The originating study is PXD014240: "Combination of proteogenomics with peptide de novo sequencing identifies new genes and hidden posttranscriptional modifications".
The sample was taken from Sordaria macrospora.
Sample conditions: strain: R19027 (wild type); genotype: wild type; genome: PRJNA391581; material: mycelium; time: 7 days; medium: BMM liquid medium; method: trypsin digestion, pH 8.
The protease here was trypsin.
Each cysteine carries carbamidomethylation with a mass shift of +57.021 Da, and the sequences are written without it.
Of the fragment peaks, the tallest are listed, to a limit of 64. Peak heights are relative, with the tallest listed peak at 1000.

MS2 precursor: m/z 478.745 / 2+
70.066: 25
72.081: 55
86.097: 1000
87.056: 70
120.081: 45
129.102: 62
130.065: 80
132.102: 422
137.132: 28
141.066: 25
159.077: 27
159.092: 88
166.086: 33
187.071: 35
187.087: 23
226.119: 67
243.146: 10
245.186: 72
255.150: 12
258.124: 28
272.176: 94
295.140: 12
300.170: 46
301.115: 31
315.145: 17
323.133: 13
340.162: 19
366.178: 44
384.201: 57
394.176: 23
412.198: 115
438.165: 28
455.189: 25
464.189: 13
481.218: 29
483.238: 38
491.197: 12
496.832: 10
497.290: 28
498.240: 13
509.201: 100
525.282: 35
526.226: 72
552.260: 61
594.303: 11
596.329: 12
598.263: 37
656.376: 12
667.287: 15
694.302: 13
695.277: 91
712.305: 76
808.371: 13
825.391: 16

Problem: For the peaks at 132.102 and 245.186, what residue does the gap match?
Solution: The gap equals 113.084 and corresponds to leucine or isoleucine (L/I), which has a residue mass of 113.084.

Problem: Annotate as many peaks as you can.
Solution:
- imm L/I, 86.10
- y(1), 132.10
- int PGAW, 412.20
- b(6)-NH3, 509.20
- int WI-CO, 272.18
- b(7)-NH3, 695.28
- imm W, 159.09
- b(7), 712.31
- b(6), 526.23
- y(2), 245.19
- imm N, 87.06
- int PGA, 226.12
- int WI, 300.17
- b(2), 187.07
- int PGAWI, 525.28
- b(3), 301.12
- b(5)-NH3, 438.17
- int AW, 258.12
- a(2), 159.08
- b(5), 455.19
- imm P, 70.07
- int NPGA, 340.16
- int GAW, 315.15
- b(8), 825.39
- b(7)-H2O, 694.30
- y(6), 656.38

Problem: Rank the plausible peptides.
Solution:
- ADNPGAWIL, 99%

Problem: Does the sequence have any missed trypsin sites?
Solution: Zero.

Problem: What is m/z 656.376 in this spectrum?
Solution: m/z 656.376 is assigned as y(6), that is, the last 6 residues (PGAWIL), charge 1+.

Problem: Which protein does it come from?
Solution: Multicopper oxidase (SMACR_03042, A0A8S8ZTW7), residues 675 to 683.

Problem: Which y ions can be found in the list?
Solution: y1, y2 and y6.